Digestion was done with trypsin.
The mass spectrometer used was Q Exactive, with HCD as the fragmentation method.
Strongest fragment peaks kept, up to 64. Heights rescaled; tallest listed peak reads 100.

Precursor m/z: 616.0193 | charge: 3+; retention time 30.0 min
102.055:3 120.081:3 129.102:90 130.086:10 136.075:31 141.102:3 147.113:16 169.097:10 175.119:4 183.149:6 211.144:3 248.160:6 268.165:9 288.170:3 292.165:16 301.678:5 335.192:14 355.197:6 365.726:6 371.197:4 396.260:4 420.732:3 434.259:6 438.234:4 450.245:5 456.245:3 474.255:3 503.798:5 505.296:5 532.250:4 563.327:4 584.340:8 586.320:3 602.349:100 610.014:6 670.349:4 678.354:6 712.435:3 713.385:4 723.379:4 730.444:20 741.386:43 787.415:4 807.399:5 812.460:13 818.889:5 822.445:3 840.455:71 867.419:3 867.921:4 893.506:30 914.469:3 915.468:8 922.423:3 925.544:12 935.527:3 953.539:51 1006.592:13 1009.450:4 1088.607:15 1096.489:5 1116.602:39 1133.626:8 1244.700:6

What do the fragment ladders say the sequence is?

The uncharged mass of the precursor at m/z 616.0193 (3+) is 1845.036 Da.

y ions: C-terminus first, starting mass water plus a proton (19.018):
y1 147.113: +128.095 = K
y2 248.160: +101.047 = T
y3 335.192: +87.032 = S
y4 434.259: +99.067 = V
y5 505.296: +71.037 = A
y6 602.349: +97.053 = P
y7 730.444: +128.095 = K
y8 893.506: +163.062 = Y
y9 1006.592: +113.086 = L/I
How far from the last y ion to MH+? 839.45 = a gap (residues unknown)

b ladder as read from the N-terminus, with a proton (1.007) as the base:
b ion 670.349: +669.342 = a gap (residues unknown)
b ion 741.386: +71.037 = A
b ion 840.455: +99.069 = V
b ion 953.539: +113.084 = L/I
b ion 1116.602: +163.063 = Y
b ion 1244.700: +128.098 = K

What the steps support is (669.342 Da)AVLYKPAVSTK; they leave the rest open. Each L may be isoleucine.

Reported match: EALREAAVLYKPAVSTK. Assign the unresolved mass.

669.342 = EALREA (calculated 669.345)
Total: 1845.036 Da calculated, 1845.036 Da from the precursor.

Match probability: 99%
Identified fragments: 102.055 a1 | 129.102 y1-H2O | 130.086 y1-NH3 | 136.075 immonium Y | 141.102 internal-PA-CO | 147.113 y1 | 169.097 internal-PA | 248.160 y2 | 268.165 internal-PAV | 292.165 internal-YK | 301.678 y6^2+ | 335.192 y3 | 355.197 internal-PAVS | 365.726 y7^2+ | 371.197 b7^2+ | 396.260 internal-KPAV | 420.732 b8^2+ | 434.259 y4 | 456.245 internal-PAVST | 503.798 y9^2+ | 505.296 y5 | 584.340 y6-H2O | 602.349 y6 | 610.014 prec-H2O^3+ | 670.349 b6 | 712.435 y7-H2O | 723.379 b7-H2O | 730.444 y7 | 741.386 b7 | 812.460 a8 | 822.445 b8-H2O | 840.455 b8 | 893.506 y8 | 925.544 a9 | 935.527 b9-H2O | 953.539 b9 | 1006.592 y9 | 1088.607 a10 | 1116.602 b10 | 1244.700 b11